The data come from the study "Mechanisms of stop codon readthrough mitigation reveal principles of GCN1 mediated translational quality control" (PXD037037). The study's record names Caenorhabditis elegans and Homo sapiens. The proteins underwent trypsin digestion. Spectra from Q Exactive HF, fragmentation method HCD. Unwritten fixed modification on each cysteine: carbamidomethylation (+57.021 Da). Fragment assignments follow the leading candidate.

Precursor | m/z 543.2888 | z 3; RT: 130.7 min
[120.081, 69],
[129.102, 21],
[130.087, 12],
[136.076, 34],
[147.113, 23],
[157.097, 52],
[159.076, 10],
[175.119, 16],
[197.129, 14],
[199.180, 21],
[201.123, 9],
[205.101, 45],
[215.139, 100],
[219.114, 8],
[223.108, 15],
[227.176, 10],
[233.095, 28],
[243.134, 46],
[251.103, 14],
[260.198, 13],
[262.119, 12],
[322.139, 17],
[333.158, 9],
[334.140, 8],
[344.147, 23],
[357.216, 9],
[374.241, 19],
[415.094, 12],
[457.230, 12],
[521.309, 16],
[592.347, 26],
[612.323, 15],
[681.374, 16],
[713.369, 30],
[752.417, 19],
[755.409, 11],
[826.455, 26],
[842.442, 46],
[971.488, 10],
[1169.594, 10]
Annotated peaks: 175.119 = y1 +R | 612.323 = y5 | 713.369 = y6 +T | 826.455 = y7 +L | 1169.594 = y10 +DDI | 233.095 = b2 +TM | 205.101 = a2
Match: TMILDDILTAQHTR, 90%
Mods: none; Formula: C69H118N20O23S; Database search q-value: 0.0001; Protein match: T-complex protein 11-like protein 1 (CELE_M05D6.2, G5ECL1); Position in protein: 132-145; Order not shown by the fragments: T1-M2, D5-I7, A10-T13